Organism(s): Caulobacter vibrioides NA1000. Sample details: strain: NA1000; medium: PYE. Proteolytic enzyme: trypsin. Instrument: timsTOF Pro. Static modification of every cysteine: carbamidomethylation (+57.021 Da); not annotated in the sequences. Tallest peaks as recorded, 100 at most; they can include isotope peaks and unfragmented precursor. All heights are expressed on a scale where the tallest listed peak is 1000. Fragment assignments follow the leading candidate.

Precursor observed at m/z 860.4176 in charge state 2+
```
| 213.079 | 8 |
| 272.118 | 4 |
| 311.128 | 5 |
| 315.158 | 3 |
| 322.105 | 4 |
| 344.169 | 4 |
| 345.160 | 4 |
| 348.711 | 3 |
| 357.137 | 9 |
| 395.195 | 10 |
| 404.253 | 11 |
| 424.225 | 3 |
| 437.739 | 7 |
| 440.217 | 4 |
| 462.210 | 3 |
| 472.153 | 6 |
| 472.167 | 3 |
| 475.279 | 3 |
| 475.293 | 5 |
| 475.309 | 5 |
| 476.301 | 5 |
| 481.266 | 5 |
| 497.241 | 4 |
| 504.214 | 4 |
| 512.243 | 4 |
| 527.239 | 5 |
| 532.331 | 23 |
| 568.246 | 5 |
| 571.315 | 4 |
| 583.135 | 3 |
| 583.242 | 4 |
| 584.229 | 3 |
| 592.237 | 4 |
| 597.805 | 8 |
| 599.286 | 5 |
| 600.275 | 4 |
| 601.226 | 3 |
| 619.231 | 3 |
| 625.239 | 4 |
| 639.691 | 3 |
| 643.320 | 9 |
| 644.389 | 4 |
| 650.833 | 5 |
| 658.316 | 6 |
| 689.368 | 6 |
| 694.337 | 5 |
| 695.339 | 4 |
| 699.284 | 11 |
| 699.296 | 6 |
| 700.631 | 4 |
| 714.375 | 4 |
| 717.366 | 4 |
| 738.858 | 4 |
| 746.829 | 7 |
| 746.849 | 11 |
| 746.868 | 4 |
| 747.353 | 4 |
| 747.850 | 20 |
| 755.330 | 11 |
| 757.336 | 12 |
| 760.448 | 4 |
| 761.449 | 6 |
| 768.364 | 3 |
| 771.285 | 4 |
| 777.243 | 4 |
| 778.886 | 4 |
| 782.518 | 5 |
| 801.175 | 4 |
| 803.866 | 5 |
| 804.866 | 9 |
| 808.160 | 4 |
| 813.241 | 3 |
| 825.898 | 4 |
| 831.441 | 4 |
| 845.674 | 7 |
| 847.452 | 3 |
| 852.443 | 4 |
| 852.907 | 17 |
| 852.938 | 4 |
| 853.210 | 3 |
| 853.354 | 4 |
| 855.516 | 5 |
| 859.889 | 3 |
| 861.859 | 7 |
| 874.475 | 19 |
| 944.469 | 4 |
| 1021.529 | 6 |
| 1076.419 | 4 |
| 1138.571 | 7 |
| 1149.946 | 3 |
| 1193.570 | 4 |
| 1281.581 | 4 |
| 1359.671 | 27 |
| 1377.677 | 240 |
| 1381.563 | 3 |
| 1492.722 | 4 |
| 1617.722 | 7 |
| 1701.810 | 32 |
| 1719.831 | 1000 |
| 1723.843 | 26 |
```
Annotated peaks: 475.293 = y4; 532.331 = y5 +G; 874.475 = y8 +DNL; 437.739 = y8 2+; 1021.529 = y9 +F; 1193.570 = y11 +GD; 1377.677 = y13 +PS; 1492.722 = y14 +D; 746.849 = y14 2+; 803.866 = y15 2+ +N; 440.217 = b4; 527.239 = b5 +S; 699.284 = b7 +GD; 1359.671 = y13-H2O; 1719.831 = prec; 747.353 = y14 2+ 13C
Best hit: LNDPSGDFDNLGATKR - 0.90
Molecular formula: C72H114N22O27 | Monoisotopic mass: 1718.8224 Da | Intensity explained: 74% | Bonds covered: 9 of 15 | Protein match: TonB-dependent receptor (CCNA_01859, A0A0H3C8C8) | Location: 516-531 | Order not fixed by the main ion series: G6-D7, D9-L11, A13-R16